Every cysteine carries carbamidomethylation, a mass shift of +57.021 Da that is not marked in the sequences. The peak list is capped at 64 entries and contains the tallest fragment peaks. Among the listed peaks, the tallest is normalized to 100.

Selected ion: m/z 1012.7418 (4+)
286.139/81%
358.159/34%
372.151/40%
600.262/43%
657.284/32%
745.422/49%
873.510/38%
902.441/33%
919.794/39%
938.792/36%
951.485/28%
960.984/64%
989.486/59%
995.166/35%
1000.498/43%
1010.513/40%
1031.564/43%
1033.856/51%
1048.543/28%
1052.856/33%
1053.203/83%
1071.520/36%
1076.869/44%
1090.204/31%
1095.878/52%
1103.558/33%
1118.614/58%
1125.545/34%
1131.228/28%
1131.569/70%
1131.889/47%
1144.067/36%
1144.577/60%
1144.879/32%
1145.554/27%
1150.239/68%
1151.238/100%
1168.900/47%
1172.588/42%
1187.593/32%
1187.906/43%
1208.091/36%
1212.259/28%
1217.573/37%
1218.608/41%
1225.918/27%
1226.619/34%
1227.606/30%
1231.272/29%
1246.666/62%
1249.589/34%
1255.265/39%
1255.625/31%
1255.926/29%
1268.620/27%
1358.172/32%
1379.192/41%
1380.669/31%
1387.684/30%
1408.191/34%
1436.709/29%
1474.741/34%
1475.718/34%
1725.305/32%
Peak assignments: no assignments
Ranked matches: none found
Observed mass: 4046.938 Da

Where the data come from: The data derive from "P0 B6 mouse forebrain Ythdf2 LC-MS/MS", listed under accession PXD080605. Source organism: Mus musculus. The study identifies proteins that interact with the m6A reader Ythdf2 in newborn (P0) mouse forebrain, and asks how m6A loss changes these interactions. Forebrain lysates from Mettl14 Nestin-Cre conditional knockout and wild-type mice were immunoprecipitated with an anti-Ythdf2 antibody or with control IgG, and the bound proteins were analysed by LC-MS/MS. Sample details: strain: C57BL/6; material: forebrain; time: postnatal day 0; genotype: wild type; treatment: Ythdf2 antibody pull-down; extract: co-immunoprecipitation, in-gel digest. Protease for the digest: trypsin. These are HCD spectra acquired on Q Exactive Plus.